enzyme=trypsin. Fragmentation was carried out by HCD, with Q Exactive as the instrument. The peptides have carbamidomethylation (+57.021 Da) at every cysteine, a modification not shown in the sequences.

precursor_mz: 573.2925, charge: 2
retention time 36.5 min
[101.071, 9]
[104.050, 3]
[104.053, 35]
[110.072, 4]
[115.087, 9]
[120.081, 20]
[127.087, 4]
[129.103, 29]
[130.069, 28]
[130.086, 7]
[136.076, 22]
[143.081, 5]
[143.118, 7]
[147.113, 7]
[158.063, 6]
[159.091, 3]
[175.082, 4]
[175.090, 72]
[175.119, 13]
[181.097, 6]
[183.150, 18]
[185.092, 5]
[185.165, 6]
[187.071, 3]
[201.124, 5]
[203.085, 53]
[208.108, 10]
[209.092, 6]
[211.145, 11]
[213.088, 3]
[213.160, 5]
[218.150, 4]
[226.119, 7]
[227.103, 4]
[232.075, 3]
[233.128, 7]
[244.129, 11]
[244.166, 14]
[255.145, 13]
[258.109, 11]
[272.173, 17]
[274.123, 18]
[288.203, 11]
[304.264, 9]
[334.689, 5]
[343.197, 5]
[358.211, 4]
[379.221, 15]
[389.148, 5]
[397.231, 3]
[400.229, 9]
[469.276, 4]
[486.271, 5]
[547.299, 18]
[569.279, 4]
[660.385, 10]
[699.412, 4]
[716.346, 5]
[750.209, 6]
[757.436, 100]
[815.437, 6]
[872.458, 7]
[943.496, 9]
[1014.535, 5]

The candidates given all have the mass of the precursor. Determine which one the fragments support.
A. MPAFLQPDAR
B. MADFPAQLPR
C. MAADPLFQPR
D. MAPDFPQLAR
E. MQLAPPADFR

It is C, MAADPLFQPR. Matched b and y ions: 2 for A, 5 for B, 13 for C, 4 for D and 2 for E.

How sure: 0.99
Annotated peaks: 757.436: y6 | 175.090: a2 | 203.085: b2 | 104.053: imm(M) | 120.081: imm(F) | 547.299: y4 | 183.150: internal PL-CO | 274.123: b3 | 272.173: y2 | 379.221: y6²⁺ | 175.119: y1 | 255.145: y2-NH3 | 258.109: internal AAD | 211.145: internal PL | 660.385: y5 | 115.087: internal AA-CO | 101.071: imm(Q) | 943.496: y8 | 400.229: y3 | 872.458: y7 | 226.119: internal QP | 486.271: internal PLFQ | 185.092: internal DP-CO | 1014.535: y9 | 143.081: internal AA | 389.148: b4 | 358.211: internal PLF | 187.071: internal AD | 213.088: internal DP